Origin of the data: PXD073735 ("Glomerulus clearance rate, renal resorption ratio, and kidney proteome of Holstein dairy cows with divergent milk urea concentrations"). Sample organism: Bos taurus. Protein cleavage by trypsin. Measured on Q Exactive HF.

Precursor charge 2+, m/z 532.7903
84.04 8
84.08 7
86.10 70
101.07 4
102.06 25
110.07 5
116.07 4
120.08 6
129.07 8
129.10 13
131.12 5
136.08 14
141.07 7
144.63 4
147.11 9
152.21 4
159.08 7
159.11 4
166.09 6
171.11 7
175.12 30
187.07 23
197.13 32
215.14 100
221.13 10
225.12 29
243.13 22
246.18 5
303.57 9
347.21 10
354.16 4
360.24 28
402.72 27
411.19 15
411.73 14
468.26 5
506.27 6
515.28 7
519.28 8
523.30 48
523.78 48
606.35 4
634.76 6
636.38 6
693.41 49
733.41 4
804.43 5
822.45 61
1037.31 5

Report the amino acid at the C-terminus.
Arginine (R).

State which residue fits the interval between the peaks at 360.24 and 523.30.
The residue mass of tyrosine (Y) is 163.06, which matches the gap of 163.06.

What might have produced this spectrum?
1) EIEGLYGKR (prob. 99%)

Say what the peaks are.
immonium E-H2O (84.04), immonium K-NH3 (84.08), immonium L/I (86.10), a1 (102.06), immonium Y (136.08), EG-CO internal (159.08), GL internal (171.11), y1 (175.12), EG internal (187.07), a2 (215.14), b2-H2O (225.12), b2 (243.13), y6++ (347.21), b3-H2O (354.16), y3 (360.24), y7-H2O++ (402.72), b4-H2O (411.19), y7++ (411.73), y8++ (468.26), y4-NH3 (506.27), y4 (523.30), p-H2O++ (523.78), y5 (636.38), y6 (693.41), y7-H2O (804.43), y7 (822.45)

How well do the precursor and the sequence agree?
Calculation gives m/z 532.7904, hence an error of -0.2 ppm.

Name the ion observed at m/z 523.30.
Ion y4 is the peak at m/z 523.30: the last 4 residues (YGKR), charge 1+.

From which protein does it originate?
17beta-estradiol 17-dehydrogenase (LOC508455, Q2KIL9), residues 105 to 113; number of other genes with the same peptide: 1.

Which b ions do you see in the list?
b2.